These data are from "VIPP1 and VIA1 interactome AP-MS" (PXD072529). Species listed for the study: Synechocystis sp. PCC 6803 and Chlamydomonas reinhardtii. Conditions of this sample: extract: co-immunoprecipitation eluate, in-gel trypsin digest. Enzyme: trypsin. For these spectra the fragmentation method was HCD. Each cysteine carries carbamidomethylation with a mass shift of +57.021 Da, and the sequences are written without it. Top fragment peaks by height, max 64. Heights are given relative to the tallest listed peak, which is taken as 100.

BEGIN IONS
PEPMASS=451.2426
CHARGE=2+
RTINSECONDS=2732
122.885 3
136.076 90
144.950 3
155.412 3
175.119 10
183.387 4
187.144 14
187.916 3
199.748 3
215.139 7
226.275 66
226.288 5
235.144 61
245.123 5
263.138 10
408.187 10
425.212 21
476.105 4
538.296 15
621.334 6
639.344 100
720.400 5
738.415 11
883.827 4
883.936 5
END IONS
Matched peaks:
175.12: y1 +R
425.21: y3 +YS
538.30: y4 +I
639.34: y5 +T
738.42: y6 +V
263.14: b2 +YV
245.12: y2-NH3
408.19: y3-NH3
621.33: y5-H2O
720.40: y6-H2O
235.14: a2
187.14: TI-CO internal
215.14: TI internal
136.08: imm. Y
Likeliest peptide: YVTIYSR - near certain
Chemical formula: C42H64N10O12
Matched intensity: 78%
Bond coverage: 5 of 6
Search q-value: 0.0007
Observed mass: 900.471 Da
Order not fixed by the main ion series: Y5-S6